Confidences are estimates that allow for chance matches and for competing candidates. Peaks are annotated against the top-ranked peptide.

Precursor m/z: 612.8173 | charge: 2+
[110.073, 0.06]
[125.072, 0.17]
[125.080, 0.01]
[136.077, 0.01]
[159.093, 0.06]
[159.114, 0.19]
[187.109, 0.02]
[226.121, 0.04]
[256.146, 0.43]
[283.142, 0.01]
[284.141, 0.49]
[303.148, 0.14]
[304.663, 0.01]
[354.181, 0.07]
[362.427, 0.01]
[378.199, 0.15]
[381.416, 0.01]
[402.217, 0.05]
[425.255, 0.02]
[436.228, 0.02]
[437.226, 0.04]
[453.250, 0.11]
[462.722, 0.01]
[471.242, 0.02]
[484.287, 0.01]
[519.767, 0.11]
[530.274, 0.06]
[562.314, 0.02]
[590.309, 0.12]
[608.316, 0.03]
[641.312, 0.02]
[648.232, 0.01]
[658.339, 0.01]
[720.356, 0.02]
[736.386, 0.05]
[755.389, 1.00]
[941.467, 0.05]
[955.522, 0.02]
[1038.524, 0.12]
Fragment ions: 303.148 is y2, 402.217 is y3, 530.274 is y5, 658.339 is y6, 755.389 is y7, 378.199 is y7++, 941.467 is y8, 471.242 is y8++, 1038.524 is y9, 519.767 is y9++, 187.109 is b2, 641.312 is y6-NH3, 462.722 is y8-NH3++, 159.114 is a2, 226.121 is int(PQ), 256.146 is int(PW-CO), 283.142 is int(PQG), 284.141 is int(PW), 354.181 is int(PQGA), 453.250 is int(PQGAV), 590.309 is int(PQGAVH), 110.073 is H immonium, 159.093 is W immonium
Best hit: SVPWPQGAVHF
Confidence: 0.99
Next best: nothing close
Chemical formula: C59H81N15O14 | Mass error: +9.2 ppm | Share of listed intensity explained: 88% | Source protein: Growth/differentiation factor 3 (GDF3, Q9NR23) | Protein positions: 171-181 | Protein's organism: Homo sapiens

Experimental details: The sample analysed here came from Homo sapiens. MS/MS fragmentation: HCD.